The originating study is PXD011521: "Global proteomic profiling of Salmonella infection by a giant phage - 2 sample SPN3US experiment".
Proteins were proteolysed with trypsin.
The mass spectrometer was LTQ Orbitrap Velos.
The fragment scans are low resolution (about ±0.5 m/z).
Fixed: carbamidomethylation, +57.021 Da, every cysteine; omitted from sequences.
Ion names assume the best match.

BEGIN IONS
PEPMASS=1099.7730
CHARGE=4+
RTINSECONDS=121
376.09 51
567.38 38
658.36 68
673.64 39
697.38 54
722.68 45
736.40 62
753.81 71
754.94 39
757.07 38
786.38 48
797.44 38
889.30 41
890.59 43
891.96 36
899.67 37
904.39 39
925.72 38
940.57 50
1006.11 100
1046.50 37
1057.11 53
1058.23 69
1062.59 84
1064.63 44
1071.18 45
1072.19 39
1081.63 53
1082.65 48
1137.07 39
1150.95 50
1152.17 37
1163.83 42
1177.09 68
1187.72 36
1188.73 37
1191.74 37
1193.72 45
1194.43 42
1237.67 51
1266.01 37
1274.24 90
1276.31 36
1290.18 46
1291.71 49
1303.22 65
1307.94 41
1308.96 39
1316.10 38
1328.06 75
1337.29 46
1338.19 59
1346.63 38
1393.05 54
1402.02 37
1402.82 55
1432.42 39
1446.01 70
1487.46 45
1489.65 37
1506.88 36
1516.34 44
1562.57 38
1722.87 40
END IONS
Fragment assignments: 1062.59 (y8) | 1446.01 (y24^2) | 658.36 (y5) | 786.38 (y6) | 1193.72 (y20^2) | 1163.83 (b21^2) | 1722.87 (b16) | 567.38 (b5) | 1402.02 (y23^2) | 1191.74 (y9) | 899.67 (y7) | 1506.88 (b14)
Sequence: APVWLAAQNSLNQLSEQCGEEFTSSQEVTEYLQQLLER
Confidence: fairly high, 90%
Close rivals: -
Mods: only the fixed ones
Chemical formula: C190H295N51O67S
Precursor error: -7.6 ppm
Share of listed intensity explained: 19%
Bonds covered: 11 of 37
Observed mass: 4395.063 Da
Stretches of unproven order: A1-L5, A6-L14, Q17-C18, G19-E21, F22-T29, Q34-R38